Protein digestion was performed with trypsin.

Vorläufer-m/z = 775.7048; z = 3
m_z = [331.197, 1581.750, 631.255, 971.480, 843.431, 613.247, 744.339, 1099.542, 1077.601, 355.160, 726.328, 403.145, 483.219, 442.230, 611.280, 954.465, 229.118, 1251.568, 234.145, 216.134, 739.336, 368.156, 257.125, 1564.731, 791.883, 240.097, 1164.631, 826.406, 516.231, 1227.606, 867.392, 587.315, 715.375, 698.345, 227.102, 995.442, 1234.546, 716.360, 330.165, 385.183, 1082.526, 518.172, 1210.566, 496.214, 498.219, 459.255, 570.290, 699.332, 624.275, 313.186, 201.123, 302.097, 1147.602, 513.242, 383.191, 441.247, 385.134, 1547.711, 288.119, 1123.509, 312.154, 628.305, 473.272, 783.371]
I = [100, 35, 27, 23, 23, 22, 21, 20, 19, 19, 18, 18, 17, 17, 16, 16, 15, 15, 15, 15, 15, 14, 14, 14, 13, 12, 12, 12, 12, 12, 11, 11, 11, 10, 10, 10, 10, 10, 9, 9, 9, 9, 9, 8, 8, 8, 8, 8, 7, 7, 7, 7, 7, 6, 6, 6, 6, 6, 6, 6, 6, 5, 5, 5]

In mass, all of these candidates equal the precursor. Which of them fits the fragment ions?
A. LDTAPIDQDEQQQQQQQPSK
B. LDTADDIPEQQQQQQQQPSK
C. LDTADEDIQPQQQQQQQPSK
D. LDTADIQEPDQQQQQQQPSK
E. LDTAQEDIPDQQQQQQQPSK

The answer is B.

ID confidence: high, 99%
Peaks accounted for:
201.123	a_2+
216.134	y_2-H2O+
227.102	int. PE
229.118	b_2+
234.145	y_2+
257.125	int. QQ
288.119	int. DTA
302.097	int. ADD
312.154	b_3-H2O+
313.186	y_3-H2O+
330.165	b_3+
331.197	y_3+
355.160	int. PEQ
383.191	b_4-H2O+
385.183	int. QQQ
403.145	int. DTAD
441.247	y_4-H2O+
442.230	y_4-NH3+
459.255	y_4+
483.219	int. PEQQ
498.219	b_5-H2O+
513.242	int. QQQQ
516.231	b_5+
570.290	y_5-NH3+
587.315	y_5+
611.280	int. PEQQQ
613.247	b_6-H2O+
631.255	b_6+
698.345	y_6-NH3+
715.375	y_6+
726.328	b_7-H2O+
739.336	int. PEQQQQ
744.339	b_7+
826.406	y_7-NH3+
843.431	y_7+
954.465	y_8-NH3+
971.480	y_8+
1082.526	y_9-NH3+
1099.542	y_9+
1227.606	y_10+
1564.731	y_13-NH3+
1581.750	y_13+